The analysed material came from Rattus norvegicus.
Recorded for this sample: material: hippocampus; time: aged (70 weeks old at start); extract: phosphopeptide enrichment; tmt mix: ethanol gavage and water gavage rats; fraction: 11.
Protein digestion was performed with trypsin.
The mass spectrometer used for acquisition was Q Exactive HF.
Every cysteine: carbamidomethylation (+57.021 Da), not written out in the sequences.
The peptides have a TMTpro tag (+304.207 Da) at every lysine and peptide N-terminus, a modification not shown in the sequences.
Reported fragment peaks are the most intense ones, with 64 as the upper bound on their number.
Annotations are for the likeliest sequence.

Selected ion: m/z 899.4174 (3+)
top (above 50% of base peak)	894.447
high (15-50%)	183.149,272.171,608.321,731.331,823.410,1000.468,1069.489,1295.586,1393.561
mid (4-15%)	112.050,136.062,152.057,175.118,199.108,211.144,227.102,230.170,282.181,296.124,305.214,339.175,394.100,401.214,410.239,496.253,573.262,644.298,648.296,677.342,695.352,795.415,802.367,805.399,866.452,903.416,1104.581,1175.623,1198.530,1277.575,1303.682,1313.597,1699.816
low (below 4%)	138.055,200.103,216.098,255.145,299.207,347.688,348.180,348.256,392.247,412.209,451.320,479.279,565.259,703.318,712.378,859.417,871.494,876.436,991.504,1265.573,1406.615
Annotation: 175.118 y1, 272.171 y2, 401.214 y3, 573.262 y5, 644.298 y6, 731.331 y7, 802.367 y8, 903.416 y9, 1000.468 y10, 1393.561 y13, 392.247 b1, 479.279 b2, 608.321 b3, 695.352 b4, 823.410 b5, 894.447 b6, 991.504 b7, 1104.581 b8, 1175.623 b9, 1303.682 b10, 255.145 y2-NH3, 1069.489 y11-H3PO4, 1198.530 y12-H3PO4, 1295.586 y13-H3PO4, 648.296 y13-H3PO4^2, 677.342 b4-H2O, 805.399 b5-H2O, 876.436 b6-H2O, 795.415 a5, 866.452 a6, 183.149 int PL-CO, 199.108 int PT, 200.103 int QA, 211.144 int PL, 216.098 int SQ, 227.102 int PE, 282.181 int APL, 394.100 int PES[+79.9663], 410.239 int QAPL, 305.214 tag ion
Suggested sequence: SSESQAPLAQPES[+79.9663]PTASAGDEPR (confidence 99%)
Intensity explained: 84%
Backbone bonds with an ion: 19 of 22
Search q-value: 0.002
Source protein: ubiquitinyl hydrolase 1 (Otud7b, A0A0G2K5N0)
Species: Rattus norvegicus
Precursor neutral mass: 2695.230 Da
Cleavage: one end was not made by the enzyme